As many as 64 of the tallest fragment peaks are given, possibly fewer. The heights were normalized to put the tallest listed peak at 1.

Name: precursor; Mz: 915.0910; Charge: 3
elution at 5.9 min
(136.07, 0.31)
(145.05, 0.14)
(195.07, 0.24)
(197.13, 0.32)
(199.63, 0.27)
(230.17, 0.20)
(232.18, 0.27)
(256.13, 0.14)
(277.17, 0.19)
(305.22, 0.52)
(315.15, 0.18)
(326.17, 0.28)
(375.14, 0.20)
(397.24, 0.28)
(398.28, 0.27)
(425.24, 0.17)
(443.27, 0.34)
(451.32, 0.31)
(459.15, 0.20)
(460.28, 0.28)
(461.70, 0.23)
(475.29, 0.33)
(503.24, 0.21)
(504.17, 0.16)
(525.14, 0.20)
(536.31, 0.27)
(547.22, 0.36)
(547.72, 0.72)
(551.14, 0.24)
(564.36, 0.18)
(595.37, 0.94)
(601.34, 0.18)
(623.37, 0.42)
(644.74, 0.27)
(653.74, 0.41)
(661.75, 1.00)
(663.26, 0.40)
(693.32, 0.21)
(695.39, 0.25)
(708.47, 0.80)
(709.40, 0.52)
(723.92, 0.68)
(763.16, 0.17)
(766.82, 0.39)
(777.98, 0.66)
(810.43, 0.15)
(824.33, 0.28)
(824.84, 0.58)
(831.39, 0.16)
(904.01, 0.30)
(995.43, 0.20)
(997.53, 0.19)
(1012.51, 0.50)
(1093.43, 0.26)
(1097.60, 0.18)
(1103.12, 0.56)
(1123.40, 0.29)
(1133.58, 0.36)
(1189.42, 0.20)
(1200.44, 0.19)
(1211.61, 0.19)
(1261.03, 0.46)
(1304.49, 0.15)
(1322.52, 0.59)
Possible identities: unidentified
Measured neutral mass: 2742.251 Da

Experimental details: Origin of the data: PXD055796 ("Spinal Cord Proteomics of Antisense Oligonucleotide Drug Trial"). The sample was obtained from Homo sapiens. Sample conditions: run type: fraction series; material: spinal cord tissue; extract: high-pH reversed-phase peptide fraction; fraction: 43. Proteins were cut into peptides with trypsin. Instrument used: Orbitrap Astral. Fragmentation used: HCD.